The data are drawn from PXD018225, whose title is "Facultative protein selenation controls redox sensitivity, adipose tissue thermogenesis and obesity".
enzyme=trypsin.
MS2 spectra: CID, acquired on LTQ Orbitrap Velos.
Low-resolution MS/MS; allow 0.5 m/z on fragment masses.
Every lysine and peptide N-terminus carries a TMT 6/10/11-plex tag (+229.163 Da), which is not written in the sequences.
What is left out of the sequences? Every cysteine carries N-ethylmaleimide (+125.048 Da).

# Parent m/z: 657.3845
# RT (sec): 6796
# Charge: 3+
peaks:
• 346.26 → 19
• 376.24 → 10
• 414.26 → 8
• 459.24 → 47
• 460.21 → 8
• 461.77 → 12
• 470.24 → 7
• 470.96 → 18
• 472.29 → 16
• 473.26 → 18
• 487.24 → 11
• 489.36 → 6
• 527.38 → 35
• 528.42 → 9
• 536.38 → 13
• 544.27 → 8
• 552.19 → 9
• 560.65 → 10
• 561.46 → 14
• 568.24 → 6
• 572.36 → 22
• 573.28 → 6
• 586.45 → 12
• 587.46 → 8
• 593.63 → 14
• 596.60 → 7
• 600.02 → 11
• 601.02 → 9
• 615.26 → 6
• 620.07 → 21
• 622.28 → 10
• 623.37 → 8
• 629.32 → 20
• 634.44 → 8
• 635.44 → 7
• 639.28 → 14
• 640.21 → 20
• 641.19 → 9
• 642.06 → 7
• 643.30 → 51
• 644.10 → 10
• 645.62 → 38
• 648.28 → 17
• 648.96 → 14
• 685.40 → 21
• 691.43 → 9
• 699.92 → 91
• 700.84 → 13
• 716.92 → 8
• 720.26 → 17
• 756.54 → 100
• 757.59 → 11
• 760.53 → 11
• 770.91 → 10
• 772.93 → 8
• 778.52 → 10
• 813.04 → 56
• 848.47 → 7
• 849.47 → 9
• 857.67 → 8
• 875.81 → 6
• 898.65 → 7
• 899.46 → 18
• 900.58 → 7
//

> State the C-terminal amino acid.
R, arginine.

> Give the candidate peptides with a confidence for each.
* ALPGMGTTIDVILINGR (99%)

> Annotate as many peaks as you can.
346.26 [y(3)+], 459.24 [y(4)+], 572.36 [y(5)+], 685.40 [y(6)+], 899.46 [y(8)+], 414.26 [b(2)+], 568.24 [b(4)+], 857.67 [b(7)+], 536.38 [b(9)++], 643.30 [b(11)++], 699.92 [b(12)++], 813.04 [b(14)++], 898.65 [b(16)++], 527.38 [b(9)-H2O++], 634.44 [b(11)-H2O++], 756.54 [b(13)++ or b(6)+], 460.21 [y(4)+ iso1], 573.28 [y(5)+ iso1], 900.58 [y(8)+ iso1]